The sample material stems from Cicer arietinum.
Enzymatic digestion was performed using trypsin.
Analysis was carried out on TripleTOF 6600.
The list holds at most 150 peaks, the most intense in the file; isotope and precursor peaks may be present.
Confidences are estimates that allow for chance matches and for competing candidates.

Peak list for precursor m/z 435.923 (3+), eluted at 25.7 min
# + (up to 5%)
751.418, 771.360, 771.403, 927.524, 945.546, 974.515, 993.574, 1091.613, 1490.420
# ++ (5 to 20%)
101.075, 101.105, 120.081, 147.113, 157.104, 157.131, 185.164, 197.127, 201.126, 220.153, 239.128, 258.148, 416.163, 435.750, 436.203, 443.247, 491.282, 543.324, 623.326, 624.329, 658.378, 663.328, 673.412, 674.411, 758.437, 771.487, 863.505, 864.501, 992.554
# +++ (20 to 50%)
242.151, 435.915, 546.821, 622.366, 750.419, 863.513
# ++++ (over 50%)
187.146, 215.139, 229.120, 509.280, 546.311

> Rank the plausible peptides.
{"TLVEIQIPHQK": "secure"}

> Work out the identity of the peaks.
101.105 -> K immonium, 147.113 -> y1, 187.146 -> a2, 197.127 -> b2-H2O, 215.139 -> b2, 229.120 -> internal VE, 242.151 -> internal IQ, 258.148 -> y2-NH3, 443.247 -> b4, 509.280 -> y4, 546.311 -> y9++, 622.366 -> y5, 750.419 -> y6, 751.418 -> y6 isotope, 863.513 -> y7, 992.554 -> y8, 1091.613 -> y9

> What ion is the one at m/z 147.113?
m/z 147.113: y1, the last residue (K), charge 1+.

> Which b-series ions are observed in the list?
b2 and b4.

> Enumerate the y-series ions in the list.
y1, y4, y5, y6, y7, y8 and y9.

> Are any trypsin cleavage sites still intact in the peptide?
Missed cleavages: none.